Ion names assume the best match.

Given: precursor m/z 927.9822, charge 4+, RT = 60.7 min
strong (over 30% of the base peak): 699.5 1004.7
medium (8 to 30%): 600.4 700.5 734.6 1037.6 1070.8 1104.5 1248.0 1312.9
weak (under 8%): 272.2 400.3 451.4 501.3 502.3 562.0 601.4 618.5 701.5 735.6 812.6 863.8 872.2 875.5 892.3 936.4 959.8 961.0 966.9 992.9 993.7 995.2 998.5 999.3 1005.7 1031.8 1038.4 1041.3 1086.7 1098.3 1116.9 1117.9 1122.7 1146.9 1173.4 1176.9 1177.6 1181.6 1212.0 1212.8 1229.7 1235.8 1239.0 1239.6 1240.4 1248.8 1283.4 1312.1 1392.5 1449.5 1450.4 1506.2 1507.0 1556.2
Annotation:
y_6 699.5
y_6 isotope 700.5
y_5 600.4
b_19²⁺ 1248.0
b_4 734.6
y_4 501.3
y_5 isotope 601.4
b_17²⁺ 1176.9
b_4 isotope 735.6
y_3 400.3
b_6 959.8
b_21²⁺ 1392.5
y_2 272.2
b_7 1122.7
y_9 1086.7
y_4 isotope 502.3
b_8 1235.8
y_7 812.6
Candidate: (itraq8)-TTQVPQYILDDFIQNDRAAEC(cam)NIVVTQPR (0.99)
PTMs: an iTRAQ 8-plex tag on the N-terminus and carbamidomethylation on C21; Molecular formula: C154[13C]7H258N45[15N]O52S; Explained intensity: 32%; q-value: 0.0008; From protein: ATP-dependent RNA helicase A (Dhx9, A0A8I6ABZ7); Neutral mass: 3707.900 Da

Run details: The sample material stems from Rattus rattus. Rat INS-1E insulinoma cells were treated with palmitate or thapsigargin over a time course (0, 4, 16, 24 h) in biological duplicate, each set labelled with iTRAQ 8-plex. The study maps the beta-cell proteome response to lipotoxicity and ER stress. Sample conditions: material: INS-1E insulinoma cells; strain: INS-1E. Protease used: trypsin. The spectra come from LTQ Orbitrap Velos, and fragmentation was by CID. Low-resolution MS/MS; allow 0.5 m/z on fragment masses.